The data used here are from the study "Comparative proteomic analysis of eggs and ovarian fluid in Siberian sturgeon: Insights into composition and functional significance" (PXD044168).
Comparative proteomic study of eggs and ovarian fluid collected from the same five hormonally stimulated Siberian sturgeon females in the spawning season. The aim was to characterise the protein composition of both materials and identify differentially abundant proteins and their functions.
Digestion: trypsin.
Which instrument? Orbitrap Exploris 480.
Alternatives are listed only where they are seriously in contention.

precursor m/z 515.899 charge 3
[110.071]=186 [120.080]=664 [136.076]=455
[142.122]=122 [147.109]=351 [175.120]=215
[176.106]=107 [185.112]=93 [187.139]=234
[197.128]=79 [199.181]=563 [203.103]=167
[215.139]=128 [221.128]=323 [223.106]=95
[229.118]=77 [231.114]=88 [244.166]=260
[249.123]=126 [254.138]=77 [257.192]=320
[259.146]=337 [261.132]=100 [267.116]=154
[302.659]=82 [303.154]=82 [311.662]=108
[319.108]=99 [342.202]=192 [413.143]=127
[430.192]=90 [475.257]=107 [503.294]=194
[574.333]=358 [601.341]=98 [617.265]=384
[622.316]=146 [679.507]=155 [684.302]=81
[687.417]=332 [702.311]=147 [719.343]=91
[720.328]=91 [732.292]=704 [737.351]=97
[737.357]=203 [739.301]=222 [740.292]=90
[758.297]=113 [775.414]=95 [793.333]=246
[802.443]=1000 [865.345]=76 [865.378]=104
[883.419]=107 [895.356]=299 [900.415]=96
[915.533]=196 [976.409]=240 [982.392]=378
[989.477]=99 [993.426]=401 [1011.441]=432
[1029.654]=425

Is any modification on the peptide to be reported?
Yes, namely deamidation on N8 and methylthio (MMTS) blocking on C10.

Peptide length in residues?
13 residues in total.

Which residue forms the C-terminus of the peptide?
R, arginine.

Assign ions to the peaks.
175.120 -> y1 +R | 617.265 -> y5 | 732.292 -> y6 +N[Deamidated] | 895.356 -> y7 +Y | 982.392 -> y8 +S | 215.139 -> b2 +IT | 197.128 -> b2-H2O | 110.071 -> immonium H | 120.080 -> immonium F | 136.076 -> immonium Y

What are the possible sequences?
- ITFTTSYN[Deamidated]GC[Methylthio]HVR | very high

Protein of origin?
Uncharacterized protein (AOXY_G11032, A0AAD8G467, Acipenser oxyrinchus), residues 284 to 296 (shared; other genes: 2).

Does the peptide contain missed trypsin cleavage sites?
No missed sites.